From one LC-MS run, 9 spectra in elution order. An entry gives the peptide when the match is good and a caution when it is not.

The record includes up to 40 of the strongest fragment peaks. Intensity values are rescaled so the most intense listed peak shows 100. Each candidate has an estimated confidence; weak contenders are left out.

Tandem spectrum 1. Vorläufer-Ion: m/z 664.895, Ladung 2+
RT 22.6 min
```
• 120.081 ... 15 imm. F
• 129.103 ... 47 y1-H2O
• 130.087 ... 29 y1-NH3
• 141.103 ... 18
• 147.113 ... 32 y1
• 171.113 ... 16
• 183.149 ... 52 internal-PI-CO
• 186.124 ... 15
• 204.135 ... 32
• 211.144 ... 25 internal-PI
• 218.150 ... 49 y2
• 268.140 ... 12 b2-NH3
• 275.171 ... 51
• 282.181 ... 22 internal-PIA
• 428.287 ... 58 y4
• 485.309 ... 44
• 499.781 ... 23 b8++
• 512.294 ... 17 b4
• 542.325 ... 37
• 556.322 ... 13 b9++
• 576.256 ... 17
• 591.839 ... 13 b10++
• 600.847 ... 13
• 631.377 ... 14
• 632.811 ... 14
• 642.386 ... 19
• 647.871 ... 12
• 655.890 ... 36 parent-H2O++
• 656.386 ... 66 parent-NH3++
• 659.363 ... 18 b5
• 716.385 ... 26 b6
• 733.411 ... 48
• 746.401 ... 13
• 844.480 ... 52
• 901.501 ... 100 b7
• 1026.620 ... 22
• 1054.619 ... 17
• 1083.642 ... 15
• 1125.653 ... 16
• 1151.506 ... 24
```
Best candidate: QRVQFGK(cam)PIAK
Confidence in the match: 70%
Alternatives: none of these (30%)

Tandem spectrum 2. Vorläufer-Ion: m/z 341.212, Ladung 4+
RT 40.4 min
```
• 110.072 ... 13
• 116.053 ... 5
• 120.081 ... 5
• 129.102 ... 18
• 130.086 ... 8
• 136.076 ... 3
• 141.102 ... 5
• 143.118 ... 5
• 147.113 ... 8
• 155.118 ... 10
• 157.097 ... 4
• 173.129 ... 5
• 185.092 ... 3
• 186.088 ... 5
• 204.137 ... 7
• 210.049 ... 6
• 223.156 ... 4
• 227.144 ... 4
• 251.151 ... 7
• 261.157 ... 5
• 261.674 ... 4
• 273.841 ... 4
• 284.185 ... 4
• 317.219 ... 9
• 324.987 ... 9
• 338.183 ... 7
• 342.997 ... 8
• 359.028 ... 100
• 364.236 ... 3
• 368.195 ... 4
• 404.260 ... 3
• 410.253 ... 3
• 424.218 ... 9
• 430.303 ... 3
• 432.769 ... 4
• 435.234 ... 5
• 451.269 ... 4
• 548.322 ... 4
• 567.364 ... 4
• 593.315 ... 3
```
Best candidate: unassigned

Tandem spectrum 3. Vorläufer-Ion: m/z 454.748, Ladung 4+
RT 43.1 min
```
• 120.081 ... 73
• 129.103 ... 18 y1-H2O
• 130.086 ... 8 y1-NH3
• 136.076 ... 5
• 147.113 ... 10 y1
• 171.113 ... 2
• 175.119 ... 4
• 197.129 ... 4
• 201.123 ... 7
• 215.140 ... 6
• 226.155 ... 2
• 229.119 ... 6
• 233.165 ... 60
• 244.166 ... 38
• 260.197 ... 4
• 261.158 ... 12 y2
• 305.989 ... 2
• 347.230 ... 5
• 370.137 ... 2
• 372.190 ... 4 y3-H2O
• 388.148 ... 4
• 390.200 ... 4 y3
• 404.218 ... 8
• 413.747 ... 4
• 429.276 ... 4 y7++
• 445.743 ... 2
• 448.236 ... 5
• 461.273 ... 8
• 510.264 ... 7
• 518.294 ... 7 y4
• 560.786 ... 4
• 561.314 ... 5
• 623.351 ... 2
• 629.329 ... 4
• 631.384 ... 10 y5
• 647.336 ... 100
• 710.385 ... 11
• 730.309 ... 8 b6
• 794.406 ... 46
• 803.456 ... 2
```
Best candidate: SQRDENIDLIIKENK picked at isotope +1
Confidence in the match: 90%
Chemical formula: C76H131N23O28

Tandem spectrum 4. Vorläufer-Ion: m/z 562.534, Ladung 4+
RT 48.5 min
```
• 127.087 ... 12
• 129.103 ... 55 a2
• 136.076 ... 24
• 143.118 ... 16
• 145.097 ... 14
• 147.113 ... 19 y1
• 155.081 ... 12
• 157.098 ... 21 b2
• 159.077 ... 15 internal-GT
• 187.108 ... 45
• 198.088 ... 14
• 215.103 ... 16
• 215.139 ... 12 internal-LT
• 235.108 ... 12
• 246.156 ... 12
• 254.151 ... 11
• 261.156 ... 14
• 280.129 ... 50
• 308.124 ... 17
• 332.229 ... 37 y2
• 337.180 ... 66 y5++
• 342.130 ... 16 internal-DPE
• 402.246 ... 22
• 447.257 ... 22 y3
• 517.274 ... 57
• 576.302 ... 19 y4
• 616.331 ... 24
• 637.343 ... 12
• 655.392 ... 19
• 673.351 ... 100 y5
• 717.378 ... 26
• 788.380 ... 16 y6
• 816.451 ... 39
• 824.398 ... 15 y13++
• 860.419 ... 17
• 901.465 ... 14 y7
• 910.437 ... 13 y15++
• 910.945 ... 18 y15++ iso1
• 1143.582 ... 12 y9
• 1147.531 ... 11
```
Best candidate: VGTGLTADC(cam)TKLEIDPEDK(cam)K
Confidence in the match: 75%
Alternatives: none of these (25%)

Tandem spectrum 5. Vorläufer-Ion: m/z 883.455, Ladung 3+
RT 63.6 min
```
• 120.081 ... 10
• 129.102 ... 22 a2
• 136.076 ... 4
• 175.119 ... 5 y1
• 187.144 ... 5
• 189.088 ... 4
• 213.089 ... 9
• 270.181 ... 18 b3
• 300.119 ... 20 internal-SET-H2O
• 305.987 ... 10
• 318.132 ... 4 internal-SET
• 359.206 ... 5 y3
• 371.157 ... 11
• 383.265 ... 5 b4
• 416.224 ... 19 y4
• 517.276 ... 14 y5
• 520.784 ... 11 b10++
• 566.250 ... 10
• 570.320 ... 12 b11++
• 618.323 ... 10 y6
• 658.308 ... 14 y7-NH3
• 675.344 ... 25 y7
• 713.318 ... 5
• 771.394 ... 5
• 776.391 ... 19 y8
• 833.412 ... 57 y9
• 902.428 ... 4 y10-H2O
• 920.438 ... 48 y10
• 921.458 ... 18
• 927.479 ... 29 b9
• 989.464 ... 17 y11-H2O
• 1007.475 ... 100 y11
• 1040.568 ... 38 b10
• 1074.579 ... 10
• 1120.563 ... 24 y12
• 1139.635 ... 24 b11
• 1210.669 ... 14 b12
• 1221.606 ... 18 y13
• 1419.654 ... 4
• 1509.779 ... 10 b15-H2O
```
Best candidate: GVILKN(deam)GEDIVASETISSGTGTTGPSR picked at isotope +1
Confidence in the match: 90%
Chemical formula: C110H187N31O44

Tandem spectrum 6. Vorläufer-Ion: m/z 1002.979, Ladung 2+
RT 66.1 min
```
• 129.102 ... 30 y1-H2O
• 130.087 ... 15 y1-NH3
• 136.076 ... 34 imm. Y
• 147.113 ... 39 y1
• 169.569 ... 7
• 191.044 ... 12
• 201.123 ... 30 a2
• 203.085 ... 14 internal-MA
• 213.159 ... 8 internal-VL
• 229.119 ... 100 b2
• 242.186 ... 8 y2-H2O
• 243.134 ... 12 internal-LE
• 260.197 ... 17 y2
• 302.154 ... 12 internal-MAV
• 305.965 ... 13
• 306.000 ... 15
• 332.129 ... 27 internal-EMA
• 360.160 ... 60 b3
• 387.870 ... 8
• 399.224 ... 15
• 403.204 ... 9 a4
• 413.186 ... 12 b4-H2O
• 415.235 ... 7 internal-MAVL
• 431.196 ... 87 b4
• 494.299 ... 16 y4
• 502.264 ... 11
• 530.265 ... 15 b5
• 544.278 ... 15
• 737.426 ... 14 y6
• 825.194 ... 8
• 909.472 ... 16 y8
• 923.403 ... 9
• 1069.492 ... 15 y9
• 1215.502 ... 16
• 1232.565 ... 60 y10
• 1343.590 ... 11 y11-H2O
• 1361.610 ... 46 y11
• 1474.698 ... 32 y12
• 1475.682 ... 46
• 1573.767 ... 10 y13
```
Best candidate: VEMAVLEYC(cam)GDKDAYLK picked at isotope +1
Confidence in the match: 99%
Chemical formula: C88H138N20O29S2

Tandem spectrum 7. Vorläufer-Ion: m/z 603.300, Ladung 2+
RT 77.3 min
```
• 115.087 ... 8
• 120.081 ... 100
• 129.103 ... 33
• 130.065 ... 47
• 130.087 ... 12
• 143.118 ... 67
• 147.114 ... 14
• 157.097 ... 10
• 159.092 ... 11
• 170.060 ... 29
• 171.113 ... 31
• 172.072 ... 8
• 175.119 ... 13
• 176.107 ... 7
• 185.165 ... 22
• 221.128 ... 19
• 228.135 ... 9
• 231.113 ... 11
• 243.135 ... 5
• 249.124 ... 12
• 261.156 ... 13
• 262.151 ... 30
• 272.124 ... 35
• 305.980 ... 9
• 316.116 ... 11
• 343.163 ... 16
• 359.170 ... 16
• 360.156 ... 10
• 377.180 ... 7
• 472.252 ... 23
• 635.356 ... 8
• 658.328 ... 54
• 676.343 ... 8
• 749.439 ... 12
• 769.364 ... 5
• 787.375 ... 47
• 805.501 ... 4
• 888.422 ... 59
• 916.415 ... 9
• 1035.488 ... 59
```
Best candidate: not identified

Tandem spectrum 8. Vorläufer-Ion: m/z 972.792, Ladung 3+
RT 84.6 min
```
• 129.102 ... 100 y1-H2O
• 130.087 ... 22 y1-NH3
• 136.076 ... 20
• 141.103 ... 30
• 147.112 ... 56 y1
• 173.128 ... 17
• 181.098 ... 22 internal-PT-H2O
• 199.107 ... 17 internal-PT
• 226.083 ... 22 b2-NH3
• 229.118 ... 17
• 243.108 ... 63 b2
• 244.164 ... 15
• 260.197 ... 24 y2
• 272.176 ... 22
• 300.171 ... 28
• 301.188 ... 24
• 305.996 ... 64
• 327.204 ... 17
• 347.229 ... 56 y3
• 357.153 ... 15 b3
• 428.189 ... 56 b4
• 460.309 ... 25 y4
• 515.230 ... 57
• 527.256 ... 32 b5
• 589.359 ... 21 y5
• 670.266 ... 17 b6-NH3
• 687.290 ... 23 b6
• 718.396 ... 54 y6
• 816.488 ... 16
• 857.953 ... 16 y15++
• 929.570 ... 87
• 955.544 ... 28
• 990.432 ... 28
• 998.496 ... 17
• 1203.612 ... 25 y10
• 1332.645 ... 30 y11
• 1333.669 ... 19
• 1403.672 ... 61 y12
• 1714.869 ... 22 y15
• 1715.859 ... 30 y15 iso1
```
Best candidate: NQNAVC(cam)PMTN(deam)APTLAEDEQLEELSIK
Confidence in the match: 75%
Alternatives: NQNAVC(cam)PMTNAPTLAEDEQLEELSIK picked at isotope +1 (15%)

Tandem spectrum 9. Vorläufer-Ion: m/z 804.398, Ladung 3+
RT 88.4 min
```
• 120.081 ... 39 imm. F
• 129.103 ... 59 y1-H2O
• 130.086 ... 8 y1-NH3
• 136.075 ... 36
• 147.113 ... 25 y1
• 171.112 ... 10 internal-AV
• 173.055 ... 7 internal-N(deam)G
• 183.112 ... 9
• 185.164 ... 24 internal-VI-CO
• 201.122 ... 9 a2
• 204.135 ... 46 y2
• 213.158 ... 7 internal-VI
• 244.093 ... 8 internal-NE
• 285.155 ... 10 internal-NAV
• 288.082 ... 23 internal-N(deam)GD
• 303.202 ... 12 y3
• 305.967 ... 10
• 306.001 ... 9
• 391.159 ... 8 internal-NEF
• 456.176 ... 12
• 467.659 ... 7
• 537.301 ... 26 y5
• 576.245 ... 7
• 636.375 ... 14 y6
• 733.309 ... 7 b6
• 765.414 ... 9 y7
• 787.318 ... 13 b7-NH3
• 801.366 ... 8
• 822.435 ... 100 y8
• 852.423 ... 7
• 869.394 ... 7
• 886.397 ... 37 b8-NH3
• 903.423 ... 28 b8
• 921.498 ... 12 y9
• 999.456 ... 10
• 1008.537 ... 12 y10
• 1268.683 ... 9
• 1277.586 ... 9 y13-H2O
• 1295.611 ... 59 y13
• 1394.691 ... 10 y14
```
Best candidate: IDNEFNAVIVN(deam)GDSVGEVSFVGK picked at isotope +1
Confidence in the match: 90%
Chemical formula: C106H164N26O38

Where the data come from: Origin (species): Clostridioides difficile 630. Sample conditions: strain: 630; material: spores; extract: total spore proteins, urea 8 M. The digest was prepared with trypsin. Instrument = Q Exactive HF; fragmentation = HCD.